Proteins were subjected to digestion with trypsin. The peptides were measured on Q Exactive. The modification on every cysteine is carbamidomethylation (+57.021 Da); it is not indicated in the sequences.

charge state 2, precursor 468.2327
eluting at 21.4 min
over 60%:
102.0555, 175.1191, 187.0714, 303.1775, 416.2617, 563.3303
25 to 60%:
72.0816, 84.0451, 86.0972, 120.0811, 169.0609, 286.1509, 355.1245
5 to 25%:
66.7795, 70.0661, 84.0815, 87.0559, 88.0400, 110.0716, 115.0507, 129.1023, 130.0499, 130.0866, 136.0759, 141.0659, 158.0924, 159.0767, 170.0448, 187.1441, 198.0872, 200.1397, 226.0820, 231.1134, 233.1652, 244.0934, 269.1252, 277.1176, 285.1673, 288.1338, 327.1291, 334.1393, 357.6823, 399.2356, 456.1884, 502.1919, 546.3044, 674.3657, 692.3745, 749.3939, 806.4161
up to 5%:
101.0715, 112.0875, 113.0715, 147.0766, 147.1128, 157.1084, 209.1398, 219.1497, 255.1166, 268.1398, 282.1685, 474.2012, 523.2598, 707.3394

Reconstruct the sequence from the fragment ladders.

Given a precursor m/z of 468.2327 and a charge of 2+, the neutral mass equals 934.451 Da.

From the C-terminus, the y series, with water plus one proton (19.018) as its origin:
y1 175.1191: +156.1013 = R
y2 303.1775: +128.0584 = Q
y3 416.2617: +113.0842 = L/I
y4 563.3303: +147.0686 = F
y5 692.3745: +129.0442 = E
y6 749.3939: +57.0194 = G
y7 806.4161: +57.0222 = G
Last y ion to whole peptide (MH+): 129.04 = E

From the N-terminus, the b series, with one proton (1.007) as its origin:
b? 187.0714: +186.0641 = a gap (could be W, or A + D, or E + G, in either order)
b? 244.0934: +57.0220 = G

The match is the peptide EGGEFIQR. Its calculated mass is 934.451 Da. The mass differences alone cannot distinguish L from I.

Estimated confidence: almost certain
Marked peaks:
84.05 imm E-H2O
86.10 imm L/I
87.06 internal GG-CO
101.07 imm Q
102.06 a1+
112.09 imm R-NH3
115.05 internal GG
120.08 imm F
157.11 y1-H2O+
158.09 y1-NH3+
159.08 a2+
169.06 b2-H2O+
175.12 y1+
187.07 b2+
226.08 b3-H2O+
244.09 b3+
277.12 internal EF
282.17 y4++
285.17 y2-H2O+
286.15 y2-NH3+
303.18 y2+
334.14 internal GEF
355.12 b4-H2O+
399.24 y3-NH3+
416.26 y3+
502.19 b5-H2O+
546.30 y4-NH3+
563.33 y4+
674.37 y5-H2O+
692.37 y5+
749.39 y6+
806.42 y7+